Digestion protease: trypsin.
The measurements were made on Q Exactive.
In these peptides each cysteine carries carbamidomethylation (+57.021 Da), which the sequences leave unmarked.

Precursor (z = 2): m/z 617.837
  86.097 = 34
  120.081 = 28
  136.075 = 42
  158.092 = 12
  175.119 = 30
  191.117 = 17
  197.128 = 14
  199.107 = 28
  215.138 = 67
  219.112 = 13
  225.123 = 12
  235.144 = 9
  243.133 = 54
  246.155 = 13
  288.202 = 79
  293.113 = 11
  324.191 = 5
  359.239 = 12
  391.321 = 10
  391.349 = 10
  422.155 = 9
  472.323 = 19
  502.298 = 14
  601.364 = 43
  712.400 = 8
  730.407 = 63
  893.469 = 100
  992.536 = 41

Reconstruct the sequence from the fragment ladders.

The precursor is at m/z 617.837, its charge is 2+, and its neutral mass is 1233.659 Da.

y ions: C-terminus first, starting mass water plus a proton (19.018):
y1 175.119: +156.101 = R
y2 246.155: +71.036 = A
y3 359.239: +113.084 = L/I
y4 472.323: +113.084 = L/I
y5 601.364: +129.041 = E
y6 730.407: +129.043 = E
y7 893.469: +163.062 = Y
y8 992.536: +99.067 = V
From the final y ion to the whole peptide (MH+): 242.13 = tentatively E + L/I, or K + N, order unknown

Combined: {242.13}VYEELLAR. These steps give only the mass of each gap. L is written for L/I.

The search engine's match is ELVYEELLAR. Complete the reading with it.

- EL: calculated 242.127, observed 242.13
The whole peptide comes to 1233.661 Da, against 1233.659 measured.

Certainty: confident, 99%
Peak labels:
imm. L/I	86.10
imm. Y	136.08
y1-NH3	158.09
y1	175.12
a2	215.14
b2-H2O	225.12
b2	243.13
y2	246.16
int. YE	293.11
b3-H2O	324.19
y3	359.24
int. YEE	422.16
y4	472.32
y5	601.36
y6-H2O	712.40
y6	730.41
y7	893.47
y8	992.54